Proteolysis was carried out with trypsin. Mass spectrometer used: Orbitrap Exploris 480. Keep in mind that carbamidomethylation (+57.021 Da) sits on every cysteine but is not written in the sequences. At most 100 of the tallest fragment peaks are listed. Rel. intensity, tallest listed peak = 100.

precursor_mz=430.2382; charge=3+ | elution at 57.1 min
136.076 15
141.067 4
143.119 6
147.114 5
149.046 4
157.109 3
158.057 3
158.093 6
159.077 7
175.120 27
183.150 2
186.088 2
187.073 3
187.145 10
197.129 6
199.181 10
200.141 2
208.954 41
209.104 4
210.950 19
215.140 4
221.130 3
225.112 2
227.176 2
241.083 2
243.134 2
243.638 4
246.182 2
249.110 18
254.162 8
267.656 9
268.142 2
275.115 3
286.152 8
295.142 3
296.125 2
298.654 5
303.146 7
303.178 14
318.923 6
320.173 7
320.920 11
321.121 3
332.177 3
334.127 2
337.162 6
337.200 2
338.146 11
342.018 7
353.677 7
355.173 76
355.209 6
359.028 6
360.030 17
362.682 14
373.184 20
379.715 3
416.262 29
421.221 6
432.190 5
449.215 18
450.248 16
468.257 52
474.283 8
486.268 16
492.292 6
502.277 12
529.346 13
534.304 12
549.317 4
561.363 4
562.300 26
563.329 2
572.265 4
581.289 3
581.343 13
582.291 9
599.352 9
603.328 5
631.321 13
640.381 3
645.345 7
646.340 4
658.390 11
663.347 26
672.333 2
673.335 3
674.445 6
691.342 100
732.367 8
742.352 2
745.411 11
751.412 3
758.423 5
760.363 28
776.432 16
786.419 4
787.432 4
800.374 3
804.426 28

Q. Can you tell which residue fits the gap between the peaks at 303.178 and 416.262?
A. The observed gap, 113.084, agrees with the residue mass of leucine or isoleucine (L/I), 113.084.

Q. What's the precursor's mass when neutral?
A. Take the m/z, subtract 1.00728, multiply what remains by 3, and you get 1287.693 Da.

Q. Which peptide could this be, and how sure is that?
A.
- RPTFEEIIQR [very strong]

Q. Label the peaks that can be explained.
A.
y1	175.120
y2	303.178
y3	416.262
y4	529.346
y5	658.390
y6	787.432
b2	254.162
b3	355.209
b4	502.277
b5	631.321
b6	760.363
y1-H2O	157.109
y1-NH3	158.093
y2-NH3	286.152
y5-H2O	640.381
b3-H2O	337.200
b6-H2O	742.352
a4	474.283
a5	603.328
a6	732.367

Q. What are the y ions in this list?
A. y1, y2, y3, y4, y5 and y6.

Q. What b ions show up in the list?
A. b2, b3, b4, b5 and b6.

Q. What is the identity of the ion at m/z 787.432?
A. m/z 787.432 is due to y6, that is, the last 6 residues (EEIIQR), charge 1+.

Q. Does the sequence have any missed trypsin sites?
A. No missed cleavages.